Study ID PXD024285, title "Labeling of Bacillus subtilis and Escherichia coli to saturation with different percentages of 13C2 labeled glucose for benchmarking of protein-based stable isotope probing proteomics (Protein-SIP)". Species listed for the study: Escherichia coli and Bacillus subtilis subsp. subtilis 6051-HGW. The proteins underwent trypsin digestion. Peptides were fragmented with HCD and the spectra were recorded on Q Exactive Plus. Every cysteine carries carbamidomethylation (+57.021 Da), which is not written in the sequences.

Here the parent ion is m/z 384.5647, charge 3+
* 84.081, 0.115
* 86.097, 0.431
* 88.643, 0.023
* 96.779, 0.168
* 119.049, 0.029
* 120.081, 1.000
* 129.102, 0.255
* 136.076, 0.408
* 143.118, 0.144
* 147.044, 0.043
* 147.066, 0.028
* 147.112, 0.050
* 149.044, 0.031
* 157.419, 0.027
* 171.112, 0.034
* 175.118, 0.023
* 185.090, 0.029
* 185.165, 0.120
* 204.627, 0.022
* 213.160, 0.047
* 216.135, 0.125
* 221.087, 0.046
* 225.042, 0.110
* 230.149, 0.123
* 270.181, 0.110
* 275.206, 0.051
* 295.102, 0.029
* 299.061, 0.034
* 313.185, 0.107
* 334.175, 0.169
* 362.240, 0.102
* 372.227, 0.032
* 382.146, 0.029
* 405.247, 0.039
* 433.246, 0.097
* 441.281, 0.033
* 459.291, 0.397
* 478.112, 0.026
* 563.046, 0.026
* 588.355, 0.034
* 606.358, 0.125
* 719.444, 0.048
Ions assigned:
- 147.112: y1
- 275.206: y2
- 362.240: y3
- 459.291: y4
- 230.149: y4^2
- 606.358: y5
- 719.444: y6
- 334.175: b3
- 433.246: b4
- 129.102: y1-H2O
- 441.281: y4-H2O
- 588.355: y5-H2O
- 405.247: a4
- 143.118: internal-GI-CO
- 171.112: internal-GI
- 185.090: internal-PS
- 185.165: internal-IV-CO
- 213.160: internal-IV
- 216.135: internal-SK
- 270.181: internal-GIV
- 313.185: internal-PSK
- 84.081: K-NH3 immonium
- 86.097: L/I immonium
- 120.081: F immonium
- 136.076: Y immonium
Assignment: YGIVLFPSKK
How sure: confident
Modifications: none | Calculated monoisotopic mass: 1150.6750 Da | Error: -2.4 ppm | Matched intensity: 85% | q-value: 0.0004 | Protein: Putative phosphoesterase YjcG (yjcG, O31629) | Organism: Bacillus subtilis | Precursor neutral mass: 1150.672 Da | Order not shown by the fragments: Y1-I3